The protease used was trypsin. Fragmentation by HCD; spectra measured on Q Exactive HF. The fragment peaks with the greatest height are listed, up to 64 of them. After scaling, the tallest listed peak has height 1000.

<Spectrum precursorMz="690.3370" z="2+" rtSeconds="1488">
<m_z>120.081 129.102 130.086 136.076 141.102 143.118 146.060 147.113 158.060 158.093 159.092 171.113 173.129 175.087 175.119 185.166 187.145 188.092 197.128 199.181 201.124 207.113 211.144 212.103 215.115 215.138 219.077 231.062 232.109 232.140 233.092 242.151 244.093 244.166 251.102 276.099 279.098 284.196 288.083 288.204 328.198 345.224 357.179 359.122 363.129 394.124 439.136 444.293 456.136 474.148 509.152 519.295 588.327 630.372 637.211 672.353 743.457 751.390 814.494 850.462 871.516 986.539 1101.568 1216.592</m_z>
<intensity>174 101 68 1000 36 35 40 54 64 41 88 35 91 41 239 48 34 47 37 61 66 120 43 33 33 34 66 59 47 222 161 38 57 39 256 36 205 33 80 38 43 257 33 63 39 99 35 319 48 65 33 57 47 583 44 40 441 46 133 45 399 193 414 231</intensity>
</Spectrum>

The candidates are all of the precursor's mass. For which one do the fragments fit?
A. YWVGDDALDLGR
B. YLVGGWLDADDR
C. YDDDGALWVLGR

C. A count of matched b and y ions gives 4 for A, 2 for B and 15 for C.

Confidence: confident
Fragment annotation: [(136.076, "Y immonium"), (630.372, "y(5)"), (743.457, "y(6)"), (1101.568, "y(10)"), (871.516, "y(8)"), (444.293, "y(4)"), (345.224, "y(3)"), (251.102, "a(2)"), (175.119, "y(1)"), (1216.592, "y(11)"), (232.140, "y(2)"), (279.098, "b(2)"), (986.539, "y(9)"), (814.494, "y(7)"), (394.124, "b(3)"), (159.092, "W immonium"), (288.083, "int DDG"), (359.122, "int DDGA"), (231.062, "int DD"), (244.093, "int DGA"), (637.211, "b(6)"), (328.198, "y(3)-NH3"), (158.093, "y(1)-NH3"), (242.151, "int GAL"), (143.118, "int LG-CO"), (171.113, "int LG"), (509.152, "b(4)"), (357.179, "int DGAL"), (215.115, "y(2)-NH3")]